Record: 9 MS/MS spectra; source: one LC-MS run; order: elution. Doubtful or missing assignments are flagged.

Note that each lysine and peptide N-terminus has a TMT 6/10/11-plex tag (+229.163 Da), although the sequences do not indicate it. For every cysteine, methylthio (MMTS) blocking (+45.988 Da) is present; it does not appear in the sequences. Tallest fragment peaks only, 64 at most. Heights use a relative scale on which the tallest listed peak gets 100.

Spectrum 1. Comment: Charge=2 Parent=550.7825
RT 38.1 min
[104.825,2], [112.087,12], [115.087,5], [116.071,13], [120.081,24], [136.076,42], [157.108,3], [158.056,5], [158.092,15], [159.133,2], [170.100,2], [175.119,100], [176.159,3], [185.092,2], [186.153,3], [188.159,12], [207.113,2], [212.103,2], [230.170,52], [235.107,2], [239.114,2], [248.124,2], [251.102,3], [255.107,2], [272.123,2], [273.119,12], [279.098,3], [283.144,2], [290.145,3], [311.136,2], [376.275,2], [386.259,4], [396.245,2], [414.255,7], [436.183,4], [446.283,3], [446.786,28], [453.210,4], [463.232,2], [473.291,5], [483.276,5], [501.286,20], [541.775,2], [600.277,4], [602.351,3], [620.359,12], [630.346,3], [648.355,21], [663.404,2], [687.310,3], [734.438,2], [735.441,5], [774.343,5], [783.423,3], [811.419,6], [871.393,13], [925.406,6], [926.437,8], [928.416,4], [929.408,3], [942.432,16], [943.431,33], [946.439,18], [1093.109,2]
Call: PSSFYDR (confidence 0.99)
PTMs: only the fixed ones
Formula: C47[13C]4H74N11[15N]O15
Explained intensity: 66%
Protein match: NADH dehydrogenase [ubiquinone] 1 beta subcomplex subunit 5, mitochondrial (NDUFB5, G1TEN5)
Protein's organism: Oryctolagus cuniculus
Measured neutral mass: 1099.550 Da
Residues whose order the peaks leave open: none
Ion assignments: 112.087 = R-NH3 immonium; 120.081 = F immonium; 136.076 = Y immonium; 157.108 = y1-H2O; 158.092 = y1-NH3; 175.119 = y1; 207.113 = int SF-CO; 230.170 = cleaved tag; 235.107 = int SF; 251.102 = int YD-CO; 273.119 = y2-NH3; 279.098 = int YD; 283.144 = int FY-CO; 290.145 = y2; 311.136 = int FY; 386.259 = a2; 396.245 = b2-H2O; 414.255 = b2; 436.183 = y3-NH3; 453.210 = y3; 473.291 = a3; 483.276 = b3-H2O; 501.286 = b3; 541.775 = precursor-H2O^2; 600.277 = y4; 620.359 = a4; 630.346 = b4-H2O; 648.355 = b4; 687.310 = y5; 774.343 = y6; 783.423 = a5; 811.419 = b5; 926.437 = b6

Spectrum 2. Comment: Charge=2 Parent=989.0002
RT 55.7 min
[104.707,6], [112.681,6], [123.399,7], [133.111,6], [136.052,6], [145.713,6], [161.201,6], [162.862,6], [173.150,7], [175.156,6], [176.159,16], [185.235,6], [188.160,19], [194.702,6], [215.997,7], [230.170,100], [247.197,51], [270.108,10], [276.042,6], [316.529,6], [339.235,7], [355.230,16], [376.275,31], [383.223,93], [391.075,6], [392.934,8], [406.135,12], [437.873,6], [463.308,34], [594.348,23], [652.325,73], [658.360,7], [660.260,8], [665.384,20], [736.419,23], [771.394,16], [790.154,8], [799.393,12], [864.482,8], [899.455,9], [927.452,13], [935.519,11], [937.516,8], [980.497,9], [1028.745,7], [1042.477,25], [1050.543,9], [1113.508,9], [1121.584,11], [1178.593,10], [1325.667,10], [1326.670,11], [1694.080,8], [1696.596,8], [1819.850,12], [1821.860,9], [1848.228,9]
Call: H(+15.99)PGDFGADAQAAMSK (confidence 0.65); else HP(+15.99)GDFGADAQAAMSK (confidence 0.10); else something unlisted (confidence 0.25)
Measured neutral mass: 1975.986 Da
Ion assignments for the leading candidate: 230.170 = cleaved tag; 270.108 = int PGD; 355.230 = a1; 376.275 = y1; 383.223 = b1; 463.308 = y2; 594.348 = y3; 652.325 = b4; 665.384 = y4; 736.419 = y5; 771.394 = a5; 799.393 = b5; 864.482 = y6; 899.455 = a7; 927.452 = b7; 935.519 = y7; 1042.477 = b8; 1050.543 = y8; 1113.508 = b9; 1121.584 = y9; 1178.593 = y10; 1325.667 = y11; 1326.670 = y11+i

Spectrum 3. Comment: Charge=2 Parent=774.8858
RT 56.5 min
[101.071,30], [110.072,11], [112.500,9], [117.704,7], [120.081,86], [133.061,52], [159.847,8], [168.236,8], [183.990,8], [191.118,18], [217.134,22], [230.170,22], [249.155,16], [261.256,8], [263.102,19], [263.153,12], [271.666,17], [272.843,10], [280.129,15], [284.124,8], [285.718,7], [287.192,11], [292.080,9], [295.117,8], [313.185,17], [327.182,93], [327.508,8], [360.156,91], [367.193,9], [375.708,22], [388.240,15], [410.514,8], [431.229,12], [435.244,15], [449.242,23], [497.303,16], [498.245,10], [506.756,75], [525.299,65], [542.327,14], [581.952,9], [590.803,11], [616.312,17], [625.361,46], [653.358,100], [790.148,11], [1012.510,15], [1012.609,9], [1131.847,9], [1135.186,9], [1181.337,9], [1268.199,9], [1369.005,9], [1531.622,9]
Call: GTHQPFDVSAFN (confidence 0.99)
PTMs: only the fixed ones
Formula: C67[13C]4H102N17[15N]O21
Explained intensity: 60%
Measured neutral mass: 1547.757 Da
Residues whose order the peaks leave open: P5-F6, V8-A10
Ion assignments: 101.071 = Q immonium; 110.072 = H immonium; 120.081 = F immonium; 133.061 = y1; 230.170 = cleaved tag; 263.102 = y2-NH3; 280.129 = y2; 287.192 = b1; 360.156 = int PFD; 388.240 = b2; 449.242 = b6^2; 497.303 = a3; 498.245 = b7-NH3^2; 506.756 = b7^2; 525.299 = b3; 590.803 = b9-H2O^2; 625.361 = a4; 653.358 = b4; 1012.510 = b7

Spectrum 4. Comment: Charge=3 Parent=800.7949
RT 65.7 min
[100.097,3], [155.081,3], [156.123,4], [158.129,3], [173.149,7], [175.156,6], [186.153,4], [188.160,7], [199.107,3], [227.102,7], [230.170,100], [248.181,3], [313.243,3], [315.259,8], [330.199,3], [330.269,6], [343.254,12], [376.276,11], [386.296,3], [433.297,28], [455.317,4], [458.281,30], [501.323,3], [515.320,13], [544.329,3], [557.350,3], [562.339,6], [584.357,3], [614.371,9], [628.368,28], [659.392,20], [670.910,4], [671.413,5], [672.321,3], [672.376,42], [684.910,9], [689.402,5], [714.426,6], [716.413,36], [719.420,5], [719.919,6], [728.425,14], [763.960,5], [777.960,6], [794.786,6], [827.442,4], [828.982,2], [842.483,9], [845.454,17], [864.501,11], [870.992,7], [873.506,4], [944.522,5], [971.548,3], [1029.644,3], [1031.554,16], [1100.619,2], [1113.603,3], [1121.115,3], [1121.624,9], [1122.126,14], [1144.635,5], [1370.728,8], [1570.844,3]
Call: LDVDKPEISVEGPEGK isolated at M+1 (confidence 0.99)
PTMs: only the fixed ones
Formula: C98[13C]12H182N21[15N]3O34
Explained intensity: 79%
Measured neutral mass: 2399.363 Da (M+1 peak)
Residues whose order the peaks leave open: P6-E7
Ion assignments: 155.081 = int GP; 199.107 = int PE-CO; 227.102 = int PE; 230.170 = cleaved tag; 315.259 = a1; 330.199 = y4^2; 343.254 = b1; 376.276 = y1; 433.297 = y2; 455.317 = int KP; 458.281 = b2; 515.320 = b5^2; 544.329 = y3-H2O; 557.350 = b3; 562.339 = y3; 584.357 = int KPE; 628.368 = b7^2; 659.392 = y4; 672.376 = b4; 684.910 = b8^2; 716.413 = y5; 719.420 = b9-H2O^2; 719.919 = b9-NH3^2; 728.425 = b9^2; 777.960 = b10^2; 794.786 = precursor-NH3^3; 827.442 = y6-H2O; 842.483 = b11^2; 845.454 = y6; 864.501 = y12^2; 870.992 = b12^2; 944.522 = y7; 971.548 = y14^2; 1031.554 = y8; 1144.635 = y9; 1370.728 = y11

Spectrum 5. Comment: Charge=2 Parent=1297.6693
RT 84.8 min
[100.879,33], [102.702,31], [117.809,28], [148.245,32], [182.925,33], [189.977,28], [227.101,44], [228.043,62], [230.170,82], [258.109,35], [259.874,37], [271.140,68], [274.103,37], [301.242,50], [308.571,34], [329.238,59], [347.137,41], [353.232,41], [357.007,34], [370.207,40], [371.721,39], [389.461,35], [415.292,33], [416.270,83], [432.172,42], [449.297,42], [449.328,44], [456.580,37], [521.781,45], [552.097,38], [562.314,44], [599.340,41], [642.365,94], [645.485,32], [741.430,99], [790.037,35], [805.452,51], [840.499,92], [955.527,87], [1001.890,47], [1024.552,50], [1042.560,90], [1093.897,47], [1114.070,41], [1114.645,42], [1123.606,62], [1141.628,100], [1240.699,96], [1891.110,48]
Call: VSPEVVDSVVVGNVMQSSADAIY (confidence 0.90)
PTMs: only the fixed ones
Formula: C110[13C]4H185N26[15N]O39S
Explained intensity: 48%
Protein match: Acetyl-CoA acyltransferase 2 (ACAA2, A0A5F9C1N1)
Protein's organism: Oryctolagus cuniculus
Measured neutral mass: 2593.324 Da
Residues whose order the peaks leave open: P3-E4, V11-Y23
Ion assignments: 230.170 = cleaved tag; 258.109 = int ADA; 271.140 = int VGN; 274.103 = int SAD; 301.242 = a1; 329.238 = b1; 347.137 = int MQS; 370.207 = int VVGN; 416.270 = b2; 642.365 = b4; 741.430 = b5; 840.499 = b6; 955.527 = b7; 1024.552 = b8-H2O; 1042.560 = b8; 1141.628 = b9; 1240.699 = b10

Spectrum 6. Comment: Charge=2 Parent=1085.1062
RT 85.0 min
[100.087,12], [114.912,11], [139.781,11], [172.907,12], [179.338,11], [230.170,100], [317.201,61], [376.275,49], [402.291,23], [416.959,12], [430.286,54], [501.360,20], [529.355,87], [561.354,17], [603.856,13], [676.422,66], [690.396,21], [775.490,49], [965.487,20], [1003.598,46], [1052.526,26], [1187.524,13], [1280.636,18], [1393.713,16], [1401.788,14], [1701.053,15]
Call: SLVFVIDISGSMEGQK isolated at M+1 (confidence 0.99)
PTMs: only the fixed ones
Formula: C91[13C]8H164N20[15N]2O29S
Explained intensity: 84%
Measured neutral mass: 2168.198 Da (M+1 peak)
Residues whose order the peaks leave open: G10-M12, G14-Q15
Ion assignments: 230.170 = cleaved tag; 317.201 = b1; 376.275 = y1; 402.291 = a2; 430.286 = b2; 501.360 = a3; 529.355 = b3; 561.354 = y3; 676.422 = b4; 690.396 = y4; 775.490 = b5; 965.487 = y7; 1003.598 = b7; 1052.526 = y8; 1280.636 = y10; 1393.713 = y11

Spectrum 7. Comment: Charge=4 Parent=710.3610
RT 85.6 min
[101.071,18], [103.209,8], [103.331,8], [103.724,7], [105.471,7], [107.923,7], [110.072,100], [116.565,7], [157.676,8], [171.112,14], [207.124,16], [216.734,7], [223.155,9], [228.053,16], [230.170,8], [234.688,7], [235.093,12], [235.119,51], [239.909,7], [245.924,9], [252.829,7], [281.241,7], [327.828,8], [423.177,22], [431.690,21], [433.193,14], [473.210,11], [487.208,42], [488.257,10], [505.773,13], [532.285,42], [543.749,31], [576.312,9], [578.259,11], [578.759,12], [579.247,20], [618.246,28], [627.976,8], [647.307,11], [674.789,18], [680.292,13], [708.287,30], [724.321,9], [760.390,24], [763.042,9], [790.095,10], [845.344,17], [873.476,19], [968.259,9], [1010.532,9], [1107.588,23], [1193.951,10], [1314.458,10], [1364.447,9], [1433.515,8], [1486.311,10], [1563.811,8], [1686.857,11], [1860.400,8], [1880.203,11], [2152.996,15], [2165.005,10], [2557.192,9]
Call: ACEEHQLCIVAVLPHILDTGAAGR isolated at M+1 (confidence 0.99)
PTMs: only the fixed ones
Formula: C118[13C]4H202N33[15N]O35S4
Explained intensity: 62%
Protein match: Protein disulfide-isomerase A6 (PDIA6, G1T4H3)
Protein's organism: Oryctolagus cuniculus
Measured neutral mass: 2837.415 Da (M+1 peak)
Residues whose order the peaks leave open: A1-E3, A11-L13, T19-R24
Ion assignments: 101.071 = Q immonium; 110.072 = H immonium; 171.112 = int VA; 207.124 = int PH-CO; 230.170 = cleaved tag; 235.119 = int PH; 423.177 = b5^2; 433.193 = int CIVA; 487.208 = b6^2; 505.773 = y10^2; 532.285 = y6; 543.749 = b7^2; 576.312 = int PHILD; 579.247 = b3; 618.246 = b8^2; 647.307 = y7; 674.789 = b9^2; 680.292 = a4; 708.287 = b4; 724.321 = b10^2; 760.390 = y8; 845.344 = b5; 873.476 = y9; 1010.532 = y10; 1107.588 = y11

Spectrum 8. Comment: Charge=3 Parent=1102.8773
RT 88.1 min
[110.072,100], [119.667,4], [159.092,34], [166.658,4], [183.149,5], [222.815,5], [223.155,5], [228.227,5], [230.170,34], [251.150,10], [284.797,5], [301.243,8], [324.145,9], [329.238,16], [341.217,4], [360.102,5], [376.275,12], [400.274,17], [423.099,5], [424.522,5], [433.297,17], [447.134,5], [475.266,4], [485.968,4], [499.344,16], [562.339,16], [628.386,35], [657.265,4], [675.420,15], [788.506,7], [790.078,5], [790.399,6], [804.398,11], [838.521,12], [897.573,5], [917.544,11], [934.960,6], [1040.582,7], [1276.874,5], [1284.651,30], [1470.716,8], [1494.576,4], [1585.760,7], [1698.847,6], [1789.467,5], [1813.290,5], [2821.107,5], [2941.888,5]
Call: VAVEPISDEDWHLFCGDTVEILEGK isolated at M+1 (confidence 0.90)
PTMs: only the fixed ones
Formula: C142[13C]8H231N31[15N]2O46S2
Explained intensity: 81%
Protein match: Large ribosomal subunit protein uL24m (MRPL24, G1SFH4)
Protein's organism: Oryctolagus cuniculus
Measured neutral mass: 3305.610 Da (M+1 peak)
Residues whose order the peaks leave open: P5-I6, S7-D8, E9-D10, L13-V19
Ion assignments: 110.072 = H immonium; 159.092 = W immonium; 223.155 = int HL-CO; 230.170 = cleaved tag; 251.150 = int HL; 301.243 = a1; 324.145 = int WH; 329.238 = b1; 360.102 = int DED; 376.275 = y1; 400.274 = b2; 423.099 = int CGDT; 433.297 = y2; 447.134 = int SDED; 499.344 = b3; 562.339 = y3; 628.386 = b4; 675.420 = y4; 788.506 = y5; 804.398 = b12^2; 838.521 = b6; 917.544 = y6; 1040.582 = b8; 1284.651 = b10; 1470.716 = b11; 1698.847 = y13

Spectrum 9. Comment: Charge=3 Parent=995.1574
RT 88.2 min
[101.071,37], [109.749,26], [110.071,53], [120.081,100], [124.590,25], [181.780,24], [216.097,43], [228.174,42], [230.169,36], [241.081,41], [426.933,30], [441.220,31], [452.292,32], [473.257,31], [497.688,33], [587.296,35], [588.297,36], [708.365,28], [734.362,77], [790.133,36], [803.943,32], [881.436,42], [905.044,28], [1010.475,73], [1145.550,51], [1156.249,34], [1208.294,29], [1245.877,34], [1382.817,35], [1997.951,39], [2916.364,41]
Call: DQNFFESQ(+0.98)ESVIALCTHLQQLTR (confidence 0.50); else DQNFFESQESVIALCTHLQQLTR isolated at M+1 (confidence 0.35); else something unlisted (confidence 0.15)
Protein match: Sugar phosphate phosphatase (ARMT1, G1SHQ9)
Protein's organism: Oryctolagus cuniculus
Measured neutral mass: 2982.450 Da
Ion assignments for the leading candidate: 101.071 = Q immonium; 110.071 = H immonium; 120.081 = F immonium; 230.169 = cleaved tag; 473.257 = b2; 587.296 = b3; 734.362 = b4; 881.436 = b5; 1010.475 = b6; 1145.550 = y9

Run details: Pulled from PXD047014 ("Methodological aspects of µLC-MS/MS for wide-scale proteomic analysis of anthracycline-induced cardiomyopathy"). The origin of the sample is Oryctolagus cuniculus. Recorded for this sample: strain: New Zealand White; material: left ventricular myocardium; tmt channels: daunorubicin-treated and saline control, 3 animals each. Cleavage enzyme: trypsin. Instrument = Q Exactive; fragmentation = HCD.